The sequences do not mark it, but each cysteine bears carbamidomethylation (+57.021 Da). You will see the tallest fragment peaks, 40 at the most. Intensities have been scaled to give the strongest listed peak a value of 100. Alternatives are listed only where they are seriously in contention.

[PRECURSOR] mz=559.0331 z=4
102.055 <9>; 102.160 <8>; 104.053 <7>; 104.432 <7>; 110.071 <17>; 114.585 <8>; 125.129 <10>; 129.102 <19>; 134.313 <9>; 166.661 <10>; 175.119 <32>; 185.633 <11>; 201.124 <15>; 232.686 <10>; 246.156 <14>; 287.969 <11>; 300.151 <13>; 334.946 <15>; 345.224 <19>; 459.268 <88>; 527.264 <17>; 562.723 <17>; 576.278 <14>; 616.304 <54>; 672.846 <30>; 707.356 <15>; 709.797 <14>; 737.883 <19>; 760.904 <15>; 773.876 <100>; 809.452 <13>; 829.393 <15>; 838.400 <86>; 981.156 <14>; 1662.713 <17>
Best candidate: FRNNRWEDILSDEVNVAR
Posterior probability: 90%
Formula: C96H149N31O31
Bond coverage: 8 of 17
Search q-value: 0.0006
Protein match: Cartilage acidic protein 1 (CRTAC1, Q9NQ79)
Protein positions: 152-169
Taxon: Homo sapiens
Measured neutral mass: 2232.103 Da
Peak labels: b12^2+ = 773.876, y4 = 459.268, b13^2+ = 838.400, b9^2+ = 616.304, y1 = 175.119, b10^2+ = 672.846, y3 = 345.224, b11-H2O^2+ = 707.356, b13-H2O^2+ = 829.393, int(LS) = 201.124, y2 = 246.156, Imm-E = 102.055

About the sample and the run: Organism: Homo sapiens. Purified dynactin crosslinked with BS3, acetone precipitated, reduced, alkylated, Lys-C/trypsin digested; crosslinks enriched by SCX or peptide SEC fractionation; nanoLC on 50 cm EASY-Spray column, Orbitrap Fusion Lumos data-dependent acquisition. The sample: run type: fraction series; material: purified dynactin complex from brain; treatment: BS3 crosslinking; dose: 1.5 mM BS3; time: 2 hours crosslinking at 4 °C; extract: strong cation exchange crosslink enrichment; fraction: SCX fractions 22-23. The proteins had been digested by trypsin. The mass spectrometer was Orbitrap Fusion Lumos.